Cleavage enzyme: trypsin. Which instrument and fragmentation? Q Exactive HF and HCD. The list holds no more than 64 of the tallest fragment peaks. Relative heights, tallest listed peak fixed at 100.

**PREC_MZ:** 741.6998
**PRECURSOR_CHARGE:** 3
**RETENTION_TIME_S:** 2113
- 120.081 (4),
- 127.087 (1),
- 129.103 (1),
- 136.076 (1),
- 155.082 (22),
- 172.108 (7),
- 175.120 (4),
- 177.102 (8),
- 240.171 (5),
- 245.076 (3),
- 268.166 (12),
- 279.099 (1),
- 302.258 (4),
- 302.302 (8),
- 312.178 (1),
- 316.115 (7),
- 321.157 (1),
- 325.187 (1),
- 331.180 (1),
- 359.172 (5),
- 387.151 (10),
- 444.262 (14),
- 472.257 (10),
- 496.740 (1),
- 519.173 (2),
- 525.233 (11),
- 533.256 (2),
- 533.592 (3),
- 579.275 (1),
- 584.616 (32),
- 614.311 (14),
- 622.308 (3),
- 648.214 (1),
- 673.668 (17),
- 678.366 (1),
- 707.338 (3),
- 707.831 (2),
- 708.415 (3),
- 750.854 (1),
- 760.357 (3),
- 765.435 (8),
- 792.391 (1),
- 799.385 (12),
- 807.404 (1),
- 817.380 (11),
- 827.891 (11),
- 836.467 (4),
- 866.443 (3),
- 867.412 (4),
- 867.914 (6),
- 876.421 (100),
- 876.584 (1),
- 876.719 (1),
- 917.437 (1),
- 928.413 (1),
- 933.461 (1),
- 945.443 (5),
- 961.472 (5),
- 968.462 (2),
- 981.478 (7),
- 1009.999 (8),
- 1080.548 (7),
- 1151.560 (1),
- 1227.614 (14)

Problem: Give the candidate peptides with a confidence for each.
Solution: GFPGLPGPSGEPGKQGPSGASGER (confidence 99%)

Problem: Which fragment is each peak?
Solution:
y1 175.120
y8 760.357
y9 817.380
y10 945.443
y13 1227.614
y13++ 614.311
y15++ 707.338
y16++ 750.854
y17++ 799.385
y18++ 827.891
y19++ 876.421
y21++ 961.472
y22++ 1009.999
y22+++ 673.668
b4 359.172
b5 472.257
y10-NH3 928.413
y19-H2O++ 867.412
y19-NH3++ 867.914
b9-H2O 792.391
a2 177.102
a5 444.262
internal PG-CO 127.087
internal PG 155.082
internal PGL 268.166
internal GLPG 325.187
internal PGPSGE 525.233
imm. F 120.081